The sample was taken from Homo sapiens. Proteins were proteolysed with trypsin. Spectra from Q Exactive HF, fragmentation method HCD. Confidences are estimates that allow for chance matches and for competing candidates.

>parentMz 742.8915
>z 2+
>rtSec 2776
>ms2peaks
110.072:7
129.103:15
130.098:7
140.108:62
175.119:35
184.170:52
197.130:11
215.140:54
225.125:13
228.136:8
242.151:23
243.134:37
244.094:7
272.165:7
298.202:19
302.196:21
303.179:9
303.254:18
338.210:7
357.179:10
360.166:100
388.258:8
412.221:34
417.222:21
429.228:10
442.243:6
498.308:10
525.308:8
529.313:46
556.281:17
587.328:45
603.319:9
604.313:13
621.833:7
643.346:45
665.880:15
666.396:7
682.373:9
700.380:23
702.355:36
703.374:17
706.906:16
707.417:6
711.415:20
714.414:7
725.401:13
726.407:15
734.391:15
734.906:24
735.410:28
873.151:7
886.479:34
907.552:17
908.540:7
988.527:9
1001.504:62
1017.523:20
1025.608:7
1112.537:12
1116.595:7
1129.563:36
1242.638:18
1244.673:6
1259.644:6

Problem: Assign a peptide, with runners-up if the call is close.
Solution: EILQDK(prop)DGLNQR
Confidence: good

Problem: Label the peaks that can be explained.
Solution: 175.12 (y1+), 215.14 (a2+), 225.13 (b2-H2O+), 243.13 (b2+), 303.18 (y2+), 338.21 (b3-H2O+), 357.18 (int. LQD), 417.22 (y3+), 556.28 (y9-H2O++), 587.33 (y5+), 621.83 (y10++), 702.36 (y6+), 886.48 (y7+), 1001.50 (y8+), 1112.54 (y9-NH3+), 1129.56 (y9+), 1242.64 (y10+)

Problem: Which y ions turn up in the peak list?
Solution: y1, y2, y3, y5, y6, y7, y8, y9 and y10.

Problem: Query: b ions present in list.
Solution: b2.

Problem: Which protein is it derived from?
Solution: Nucleolar protein 6 (NOL6, Q9H6R4), residues 187 to 198.